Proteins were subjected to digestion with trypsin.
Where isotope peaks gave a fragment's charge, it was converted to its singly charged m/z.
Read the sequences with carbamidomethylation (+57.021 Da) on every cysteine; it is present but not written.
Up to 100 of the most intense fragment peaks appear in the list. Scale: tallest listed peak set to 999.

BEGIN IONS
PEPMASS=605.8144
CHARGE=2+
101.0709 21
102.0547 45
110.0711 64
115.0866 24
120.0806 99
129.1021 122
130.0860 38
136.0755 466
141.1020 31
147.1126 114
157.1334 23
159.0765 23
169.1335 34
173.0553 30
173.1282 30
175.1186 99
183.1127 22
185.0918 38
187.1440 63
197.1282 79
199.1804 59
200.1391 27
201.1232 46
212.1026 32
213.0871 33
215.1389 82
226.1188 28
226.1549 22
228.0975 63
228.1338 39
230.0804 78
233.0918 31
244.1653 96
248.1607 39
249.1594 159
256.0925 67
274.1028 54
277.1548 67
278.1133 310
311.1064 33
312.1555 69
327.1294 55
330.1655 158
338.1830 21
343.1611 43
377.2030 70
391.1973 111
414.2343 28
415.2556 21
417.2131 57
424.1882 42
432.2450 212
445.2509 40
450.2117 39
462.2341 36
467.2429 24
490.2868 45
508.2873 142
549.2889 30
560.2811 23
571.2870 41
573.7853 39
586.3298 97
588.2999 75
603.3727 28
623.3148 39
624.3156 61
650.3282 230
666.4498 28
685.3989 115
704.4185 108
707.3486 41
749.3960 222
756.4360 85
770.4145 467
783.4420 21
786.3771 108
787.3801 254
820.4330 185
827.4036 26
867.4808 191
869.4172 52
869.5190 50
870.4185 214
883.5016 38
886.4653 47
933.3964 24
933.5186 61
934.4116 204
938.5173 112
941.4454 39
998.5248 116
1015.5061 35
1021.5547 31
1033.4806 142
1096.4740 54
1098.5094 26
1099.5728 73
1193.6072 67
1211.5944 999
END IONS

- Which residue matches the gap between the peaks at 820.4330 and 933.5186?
  The observed gap, 113.0856, agrees with the residue mass of leucine or isoleucine (L/I), 113.0841.

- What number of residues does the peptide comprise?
  The peptide has 11 residues.

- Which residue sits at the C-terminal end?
  The residue is arginine (R).

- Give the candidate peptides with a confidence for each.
  YNLAVTVAM(ox)GR
Confidence in the match: confident
Not ruled out: none in contention

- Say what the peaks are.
  175.1186 [y1] | 450.2117 [y4] | 650.3282 [y6] | 749.3960 [y7] | 820.4330 [y8] | 933.5186 [y9] | 278.1133 [b2] | 391.1973 [b3] | 462.2341 [b4] | 586.3298 [y6-CH4SO] | 685.3989 [y7-CH4SO] | 756.4360 [y8-CH4SO] | 869.5190 [y9-CH4SO] | 136.0755 [Imm-Y]

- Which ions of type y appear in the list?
  y1, y4, y6, y7, y8 and y9.

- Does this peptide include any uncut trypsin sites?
  Count: 0.